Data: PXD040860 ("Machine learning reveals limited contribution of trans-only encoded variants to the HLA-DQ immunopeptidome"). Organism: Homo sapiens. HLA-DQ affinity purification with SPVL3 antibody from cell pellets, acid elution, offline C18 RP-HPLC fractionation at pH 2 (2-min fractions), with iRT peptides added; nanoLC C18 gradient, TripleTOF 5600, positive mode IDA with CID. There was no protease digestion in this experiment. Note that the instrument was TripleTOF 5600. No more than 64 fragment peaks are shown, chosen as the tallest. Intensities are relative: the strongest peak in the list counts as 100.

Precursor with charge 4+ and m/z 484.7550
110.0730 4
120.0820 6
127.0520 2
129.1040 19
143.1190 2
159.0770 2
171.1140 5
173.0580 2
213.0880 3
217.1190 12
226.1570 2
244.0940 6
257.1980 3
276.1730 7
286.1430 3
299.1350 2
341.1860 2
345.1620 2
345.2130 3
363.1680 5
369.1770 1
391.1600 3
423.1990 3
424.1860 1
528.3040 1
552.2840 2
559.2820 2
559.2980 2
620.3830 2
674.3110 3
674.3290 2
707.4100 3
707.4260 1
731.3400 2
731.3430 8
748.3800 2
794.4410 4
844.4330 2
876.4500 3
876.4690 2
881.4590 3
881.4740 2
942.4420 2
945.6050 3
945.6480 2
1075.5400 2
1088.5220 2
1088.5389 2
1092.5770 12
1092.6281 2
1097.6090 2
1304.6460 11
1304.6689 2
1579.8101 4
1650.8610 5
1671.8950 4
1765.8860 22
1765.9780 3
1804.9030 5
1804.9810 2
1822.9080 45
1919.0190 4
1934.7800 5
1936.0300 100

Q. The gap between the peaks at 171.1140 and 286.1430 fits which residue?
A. The residue mass of aspartate (D) is 115.0269, which matches the gap of 115.0290.

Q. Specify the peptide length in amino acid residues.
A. 18 residues in total.

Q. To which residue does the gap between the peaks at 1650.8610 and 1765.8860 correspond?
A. The separation is 115.0250, consistent with aspartate (D) at residue mass 115.0269.

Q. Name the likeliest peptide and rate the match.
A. LGDAFKPDPNSSSFKKPT - 90%

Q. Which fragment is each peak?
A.
y2: 217.1190
y3: 345.2130
y5: 620.3830
y6: 707.4100
y7: 794.4410
y8: 881.4740
y10: 1092.5770
y12: 1304.6460
y14: 1579.8101
y15: 1650.8610
y16: 1765.8860
y17: 1822.9080
b2: 171.1140
b3: 286.1430
b8: 844.4330
y10-NH3: 1075.5400
y17-H2O: 1804.9030
a2: 143.1190
internal GDA: 244.0940
internal PNS: 299.1350
internal KPD: 341.1860
internal PDPN: 424.1860
F immonium: 120.0820

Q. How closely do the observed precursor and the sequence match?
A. The deviation from the calculated m/z of 484.7507 is +8.8 ppm.